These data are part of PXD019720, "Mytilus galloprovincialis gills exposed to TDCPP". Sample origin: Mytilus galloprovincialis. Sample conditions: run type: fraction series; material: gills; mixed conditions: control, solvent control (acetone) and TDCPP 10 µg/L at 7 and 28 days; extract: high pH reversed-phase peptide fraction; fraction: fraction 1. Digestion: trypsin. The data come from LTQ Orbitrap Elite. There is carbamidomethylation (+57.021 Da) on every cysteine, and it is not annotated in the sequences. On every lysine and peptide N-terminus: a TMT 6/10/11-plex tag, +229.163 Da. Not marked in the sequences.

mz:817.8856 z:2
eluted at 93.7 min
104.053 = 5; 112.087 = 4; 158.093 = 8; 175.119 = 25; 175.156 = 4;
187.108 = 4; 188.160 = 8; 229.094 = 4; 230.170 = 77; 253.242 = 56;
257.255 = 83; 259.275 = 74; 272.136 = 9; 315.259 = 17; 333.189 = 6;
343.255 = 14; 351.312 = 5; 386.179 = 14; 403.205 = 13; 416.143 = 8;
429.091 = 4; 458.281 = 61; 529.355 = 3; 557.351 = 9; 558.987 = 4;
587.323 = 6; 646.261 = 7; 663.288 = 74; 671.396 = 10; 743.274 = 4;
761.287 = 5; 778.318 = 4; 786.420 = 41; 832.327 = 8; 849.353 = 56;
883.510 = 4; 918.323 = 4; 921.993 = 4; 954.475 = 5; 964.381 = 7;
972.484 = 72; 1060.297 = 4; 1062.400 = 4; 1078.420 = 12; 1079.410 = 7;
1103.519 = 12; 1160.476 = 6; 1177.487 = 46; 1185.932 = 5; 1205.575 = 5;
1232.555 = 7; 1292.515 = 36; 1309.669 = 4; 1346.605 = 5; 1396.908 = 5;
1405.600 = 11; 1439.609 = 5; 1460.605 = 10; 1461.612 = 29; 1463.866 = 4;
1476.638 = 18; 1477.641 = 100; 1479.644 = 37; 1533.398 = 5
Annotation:
104.053,Imm-M
112.087,Imm-R-NH3
158.093,y_1-NH3+
175.119,y_1+
229.094,int NN
230.170,tag ion
272.136,y_2-NH3+
315.259,a_1+
343.255,b_1+
386.179,y_3-NH3+
403.205,y_3+
416.143,int NDAD
458.281,b_2+
529.355,a_3+
557.351,b_3+
646.261,y_5-NH3+
663.288,y_5+
671.396,b_4+
761.287,y_6-NH3+
778.318,y_6+
786.420,b_5+
832.327,y_7-NH3+
849.353,y_7+
954.475,b_7-H2O+
964.381,y_8+
972.484,b_7+
1078.420,y_9+
1103.519,b_8+
1160.476,y_10-NH3+
1177.487,y_10+
1232.555,b_9+
1292.515,y_11+
1346.605,b_10+
Ranking:
  IDVNDADMENNR [99%]
Molecular formula: C62[13C]4H108N19[15N]O26S
Calculated mass: 1633.7569 Da
Error: -0.1 ppm
Intensity explained: 57%
Cleavages seen: 11 of 11
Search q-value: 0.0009
Stretches of unproven order: none